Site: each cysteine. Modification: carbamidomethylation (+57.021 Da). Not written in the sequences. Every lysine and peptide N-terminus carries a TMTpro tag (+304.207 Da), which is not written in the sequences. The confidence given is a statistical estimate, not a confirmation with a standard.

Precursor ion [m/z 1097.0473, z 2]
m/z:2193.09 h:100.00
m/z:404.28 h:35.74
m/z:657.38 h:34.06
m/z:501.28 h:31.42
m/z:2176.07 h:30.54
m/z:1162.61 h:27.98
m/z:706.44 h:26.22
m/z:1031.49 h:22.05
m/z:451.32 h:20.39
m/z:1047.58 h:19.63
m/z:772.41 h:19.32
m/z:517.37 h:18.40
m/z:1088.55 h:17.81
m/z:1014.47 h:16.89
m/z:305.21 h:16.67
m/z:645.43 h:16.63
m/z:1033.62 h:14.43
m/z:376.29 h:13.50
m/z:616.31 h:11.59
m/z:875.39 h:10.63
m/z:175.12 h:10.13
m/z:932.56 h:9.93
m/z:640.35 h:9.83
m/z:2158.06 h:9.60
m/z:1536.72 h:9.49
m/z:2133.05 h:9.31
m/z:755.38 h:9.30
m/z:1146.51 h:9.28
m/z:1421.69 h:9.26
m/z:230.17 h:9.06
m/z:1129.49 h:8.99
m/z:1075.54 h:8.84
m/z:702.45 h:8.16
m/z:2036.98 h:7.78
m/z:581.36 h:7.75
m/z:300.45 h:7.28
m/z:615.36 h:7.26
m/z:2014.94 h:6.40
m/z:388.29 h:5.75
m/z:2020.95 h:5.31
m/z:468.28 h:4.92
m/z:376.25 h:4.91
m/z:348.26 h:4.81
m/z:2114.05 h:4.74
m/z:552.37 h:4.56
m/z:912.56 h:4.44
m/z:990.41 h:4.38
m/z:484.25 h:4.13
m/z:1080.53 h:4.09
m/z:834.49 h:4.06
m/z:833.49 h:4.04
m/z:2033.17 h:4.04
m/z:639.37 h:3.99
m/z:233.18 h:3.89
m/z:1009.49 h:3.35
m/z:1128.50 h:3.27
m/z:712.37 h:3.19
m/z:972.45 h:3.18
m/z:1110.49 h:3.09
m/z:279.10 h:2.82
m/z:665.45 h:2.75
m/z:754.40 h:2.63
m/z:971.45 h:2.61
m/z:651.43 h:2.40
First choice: VLQGMVDDGSDDRPAGTR (0.99)
Chemical formula: C83[13C]7H150N26[15N]2O33S; Calculated monoisotopic mass: 2192.0816 Da; Matched intensity: 63%; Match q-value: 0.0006; Species: Homo sapiens; Residues the ladder does not order: G9-D11, P14-T17
Marked peaks: 2193.09 [p], 404.28 [b1], 657.38 [y6], 501.28 [y5], 1162.61 [b8], 1031.49 [y10], 1047.58 [b7], 772.41 [y7], 517.37 [b2], 1014.47 [y10-NH3], 305.21 [intact tag], 645.43 [b3], 376.29 [a1], 175.12 [y1], 932.56 [b6], 640.35 [y6-NH3], 1536.72 [b12], 755.38 [y7-NH3], 1146.51 [y11], 1421.69 [b11], 1129.49 [y11-NH3], 702.45 [b4], 484.25 [y5-NH3], 834.49 [b5 M+1], 833.49 [b5], 639.37 [y6-H2O], 1128.50 [y11-H2O], 754.40 [y7-H2O]

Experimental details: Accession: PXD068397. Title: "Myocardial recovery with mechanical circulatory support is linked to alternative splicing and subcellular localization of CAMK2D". The sample derives from Homo sapiens. The study seeks molecular signatures of myocardial recovery (reverse remodeling) after left ventricular assist device support in heart failure. Paired pre- and post-LVAD myocardial samples from responders and non-responders, plus non-failing control hearts, were profiled by RNA-seq and TMT proteomics and phosphoproteomics, with follow-up in rodent cardiomyocytes and engineered heart tissues. Digested with trypsin. What were the spectra measured on? Q Exactive HF-X. These are deconvoluted peaks, so an ion of higher charge, the precursor included, can appear at its 1+ m/z.